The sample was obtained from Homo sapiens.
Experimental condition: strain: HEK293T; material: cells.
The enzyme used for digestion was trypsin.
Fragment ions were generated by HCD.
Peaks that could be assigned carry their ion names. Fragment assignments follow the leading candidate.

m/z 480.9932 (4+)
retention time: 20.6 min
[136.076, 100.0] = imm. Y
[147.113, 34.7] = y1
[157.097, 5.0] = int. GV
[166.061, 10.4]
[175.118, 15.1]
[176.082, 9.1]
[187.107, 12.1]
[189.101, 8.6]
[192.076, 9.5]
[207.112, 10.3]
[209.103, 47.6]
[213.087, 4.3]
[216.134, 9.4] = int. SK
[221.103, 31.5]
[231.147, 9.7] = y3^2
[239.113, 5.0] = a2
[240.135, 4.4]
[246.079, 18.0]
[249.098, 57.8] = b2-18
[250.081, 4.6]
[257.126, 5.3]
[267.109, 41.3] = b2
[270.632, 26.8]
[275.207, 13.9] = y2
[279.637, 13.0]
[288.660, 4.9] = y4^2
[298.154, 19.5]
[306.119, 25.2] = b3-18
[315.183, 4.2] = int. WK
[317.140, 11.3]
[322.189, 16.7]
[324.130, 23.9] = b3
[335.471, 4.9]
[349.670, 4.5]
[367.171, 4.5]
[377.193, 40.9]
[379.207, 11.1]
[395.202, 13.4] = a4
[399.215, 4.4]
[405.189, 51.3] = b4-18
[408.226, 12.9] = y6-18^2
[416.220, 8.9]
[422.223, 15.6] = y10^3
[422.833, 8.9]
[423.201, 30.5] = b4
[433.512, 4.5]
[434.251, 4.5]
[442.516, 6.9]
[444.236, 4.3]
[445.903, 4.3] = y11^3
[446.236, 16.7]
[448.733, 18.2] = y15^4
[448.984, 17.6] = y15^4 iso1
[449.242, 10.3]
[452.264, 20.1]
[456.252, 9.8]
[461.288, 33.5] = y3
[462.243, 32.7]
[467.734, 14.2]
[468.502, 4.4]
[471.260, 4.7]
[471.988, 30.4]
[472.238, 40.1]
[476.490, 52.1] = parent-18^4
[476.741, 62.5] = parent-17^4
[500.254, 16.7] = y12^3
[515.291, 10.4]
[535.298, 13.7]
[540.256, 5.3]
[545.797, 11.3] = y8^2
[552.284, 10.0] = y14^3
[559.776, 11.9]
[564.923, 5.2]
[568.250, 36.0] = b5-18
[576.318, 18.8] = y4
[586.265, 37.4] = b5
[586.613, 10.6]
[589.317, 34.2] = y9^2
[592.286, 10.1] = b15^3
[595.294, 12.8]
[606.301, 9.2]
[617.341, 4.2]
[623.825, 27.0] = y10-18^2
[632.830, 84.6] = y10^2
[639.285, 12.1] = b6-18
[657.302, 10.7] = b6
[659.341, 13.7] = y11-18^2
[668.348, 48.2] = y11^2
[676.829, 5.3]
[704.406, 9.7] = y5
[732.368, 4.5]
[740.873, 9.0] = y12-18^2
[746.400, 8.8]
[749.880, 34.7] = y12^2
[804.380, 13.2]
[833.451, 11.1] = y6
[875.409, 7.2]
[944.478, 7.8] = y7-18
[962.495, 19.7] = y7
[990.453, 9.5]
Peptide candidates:
1. EHGVYASSKEEKDWKK (confidence 99%)
PTMs: none
Theoretical neutral mass: 1919.9377 Da
Bonds covered: 15 of 15
Residues the ladder does not order: none